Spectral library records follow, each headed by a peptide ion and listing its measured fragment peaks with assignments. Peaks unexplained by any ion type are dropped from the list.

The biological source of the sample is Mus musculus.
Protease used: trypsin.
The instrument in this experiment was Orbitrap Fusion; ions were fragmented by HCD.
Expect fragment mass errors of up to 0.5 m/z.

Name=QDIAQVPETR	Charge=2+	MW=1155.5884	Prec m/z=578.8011
#Mass	Intensity	Annotation
175.11	35	y1
226.07	23	b2-H2O
244.12	39	b2
276.16	27	y2
339.27	10	b3-H2O
340.11	22	b3-NH3
357.21	19	b3
410.21	11	b4-H2O
411.18	21	b4-NH3
428.30	11	b4
502.33	99	y4
503.30	30	y4 13C
515.27	35	y9^2
570.00	100	parent-H2O^2
601.36	41	y5
602.40	14	y5 13C
729.43	42	y6
730.43	15	y6 13C
800.46	62	y7
801.46	29	y7 13C
913.56	29	y8
982.51	11	b9
1028.63	12	y9
//
Assignment confidence: very strong, 99%

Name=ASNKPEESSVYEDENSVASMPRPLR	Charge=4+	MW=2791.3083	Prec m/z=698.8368
#Mass	Intensity	Annotation
136.08	30	immonium Y
159.09	5	b2
175.17	5	y1
385.29	4	y3
464.50	12	y8^2
513.77	6	y9^2
557.48	14	y10^2
588.84	9	y15^3
614.60	30	y11^2
670.04	13	y12-H2O^2
679.10	29	y12^2
736.62	75	y13^2
756.44	5	b7
792.17	20	y14-H2O^2 or y21-H2O^3
801.15	70	y14^2
882.72	100	y15^2
912.46	18	b9-H2O
913.45	8	b9-H2O 13C
930.44	15	b9
931.63	11	b9 13C
1011.48	5	b10-H2O
1029.51	19	b10
1030.52	11	b10 13C
//
Assignment confidence: very strong, 99%